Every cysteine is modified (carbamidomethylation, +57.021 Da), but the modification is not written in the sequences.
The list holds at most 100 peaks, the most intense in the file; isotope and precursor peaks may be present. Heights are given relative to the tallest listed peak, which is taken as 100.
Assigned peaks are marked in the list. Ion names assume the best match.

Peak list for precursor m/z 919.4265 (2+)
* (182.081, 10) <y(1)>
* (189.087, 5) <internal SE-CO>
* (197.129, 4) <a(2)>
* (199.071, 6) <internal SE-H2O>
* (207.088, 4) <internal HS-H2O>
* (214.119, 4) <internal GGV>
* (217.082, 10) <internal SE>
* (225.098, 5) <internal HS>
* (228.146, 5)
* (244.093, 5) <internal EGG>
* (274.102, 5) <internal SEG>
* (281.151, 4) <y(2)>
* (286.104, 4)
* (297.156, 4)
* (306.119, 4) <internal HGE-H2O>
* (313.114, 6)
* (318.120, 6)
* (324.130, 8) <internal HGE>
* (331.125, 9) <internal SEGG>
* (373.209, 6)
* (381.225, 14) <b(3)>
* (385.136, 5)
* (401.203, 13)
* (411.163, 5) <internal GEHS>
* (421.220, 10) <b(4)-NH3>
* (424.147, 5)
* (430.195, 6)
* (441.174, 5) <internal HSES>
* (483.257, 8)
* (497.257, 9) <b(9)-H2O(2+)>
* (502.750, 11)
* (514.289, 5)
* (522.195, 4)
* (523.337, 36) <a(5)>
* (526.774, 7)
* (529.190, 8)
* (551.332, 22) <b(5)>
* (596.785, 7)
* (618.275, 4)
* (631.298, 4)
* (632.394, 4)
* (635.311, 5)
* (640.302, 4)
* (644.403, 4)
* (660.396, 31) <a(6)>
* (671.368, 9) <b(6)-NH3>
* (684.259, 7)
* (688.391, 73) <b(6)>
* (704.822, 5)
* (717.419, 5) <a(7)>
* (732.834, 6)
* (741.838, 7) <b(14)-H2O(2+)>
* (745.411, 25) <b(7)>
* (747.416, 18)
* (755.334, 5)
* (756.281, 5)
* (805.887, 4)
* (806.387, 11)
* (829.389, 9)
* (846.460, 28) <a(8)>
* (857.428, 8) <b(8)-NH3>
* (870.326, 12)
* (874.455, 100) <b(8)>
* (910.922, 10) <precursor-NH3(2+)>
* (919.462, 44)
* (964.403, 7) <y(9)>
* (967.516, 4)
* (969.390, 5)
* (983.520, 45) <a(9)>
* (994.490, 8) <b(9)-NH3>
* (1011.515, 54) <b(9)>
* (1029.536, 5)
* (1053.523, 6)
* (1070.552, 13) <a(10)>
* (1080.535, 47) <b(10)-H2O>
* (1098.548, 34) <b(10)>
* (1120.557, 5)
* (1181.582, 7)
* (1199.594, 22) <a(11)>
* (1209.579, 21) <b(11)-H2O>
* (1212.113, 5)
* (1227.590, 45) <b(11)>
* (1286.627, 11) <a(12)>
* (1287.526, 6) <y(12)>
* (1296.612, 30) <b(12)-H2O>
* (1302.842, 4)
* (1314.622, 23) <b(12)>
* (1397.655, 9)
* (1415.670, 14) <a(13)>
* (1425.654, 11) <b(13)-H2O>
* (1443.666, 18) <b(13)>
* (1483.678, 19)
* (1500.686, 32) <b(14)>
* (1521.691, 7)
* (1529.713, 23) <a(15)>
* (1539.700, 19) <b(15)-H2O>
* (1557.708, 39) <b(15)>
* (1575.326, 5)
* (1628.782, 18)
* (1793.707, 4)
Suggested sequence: [Gln->pyro-Glu]-QIRGIHGEHSESEGGVY, probability 50%; alternatively [Gln->pyro-Glu]-QLRGIHGEHSESEGGVY, probability 50%
These differ only by I and L, which have the same mass.

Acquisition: The analysed material came from Caenorhabditis elegans. The sample: strain: syp-4::ha(ie29); gfp::cosa-1(meIs8); genotype: HA-tagged SYP-4, GFP-tagged COSA-1; material: meiotic nuclei from germline; time: young adult (48 hours after L1); medium: peptone-enriched nematode growth medium with E. coli OP50; treatment: bait: anti-HA antibody (SYP-4::HA); extract: anti-HA immunoprecipitation, in-gel digestion. Enzyme: chymotrypsin.